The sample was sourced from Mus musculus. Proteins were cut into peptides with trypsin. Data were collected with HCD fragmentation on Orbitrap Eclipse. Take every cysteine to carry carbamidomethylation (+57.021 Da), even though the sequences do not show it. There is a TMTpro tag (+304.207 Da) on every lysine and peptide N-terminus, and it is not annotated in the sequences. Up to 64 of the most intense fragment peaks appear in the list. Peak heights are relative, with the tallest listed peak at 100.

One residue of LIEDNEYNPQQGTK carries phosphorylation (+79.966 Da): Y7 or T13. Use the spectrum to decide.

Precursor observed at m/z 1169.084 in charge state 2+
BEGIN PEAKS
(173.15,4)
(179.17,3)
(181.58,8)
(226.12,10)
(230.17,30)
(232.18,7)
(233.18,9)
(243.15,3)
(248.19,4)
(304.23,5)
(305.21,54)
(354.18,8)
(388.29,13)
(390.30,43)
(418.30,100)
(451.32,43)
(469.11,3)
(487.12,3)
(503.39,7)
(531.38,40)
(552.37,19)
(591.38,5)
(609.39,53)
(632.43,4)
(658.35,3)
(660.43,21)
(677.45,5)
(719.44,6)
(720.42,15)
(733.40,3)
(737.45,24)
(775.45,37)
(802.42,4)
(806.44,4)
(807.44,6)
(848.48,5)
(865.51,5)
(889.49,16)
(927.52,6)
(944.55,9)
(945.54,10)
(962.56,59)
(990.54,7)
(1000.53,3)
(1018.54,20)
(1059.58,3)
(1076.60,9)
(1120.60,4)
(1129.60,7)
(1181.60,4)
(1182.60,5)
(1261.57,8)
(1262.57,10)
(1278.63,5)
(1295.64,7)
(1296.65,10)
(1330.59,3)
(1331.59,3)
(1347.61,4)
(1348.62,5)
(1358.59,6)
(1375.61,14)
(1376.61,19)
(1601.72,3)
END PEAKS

The ion evidence from y3 at 609.39, y4 at 737.45 and y6 at 962.56 matches a modified Y7 and not a modification on T13. The site of modification is Y7; the peptide is LIEDNEY(ph)NPQQGTK.

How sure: high
What each peak is: 226.12: PQ internal, 305.21: whole tag, 354.18: PQQ internal, 390.30: a1, 418.30: b1, 451.32: y1, 469.11: NEY(ph)-H2O internal, 487.12: NEY(ph) internal, 503.39: a2, 531.38: b2, 552.37: y2, 591.38: y3-H2O, 609.39: y3, 632.43: a3, 660.43: b3, 719.44: y4-H2O, 720.42: y4-NH3, 737.45: y4, 775.45: b4, 848.48: y5-NH3, 865.51: y5, 889.49: b5, 944.55: y6-H2O, 945.54: y6-NH3, 962.56: y6, 990.54: a6, 1000.53: b6-H2O, 1018.54: b6, 1059.58: y7-NH3, 1076.60: y7, 1261.57: b7, 1262.57: b7 M+1, 1347.61: a8, 1348.62: a8 M+1, 1358.59: b8-NH3, 1375.61: b8, 1376.61: b8 M+1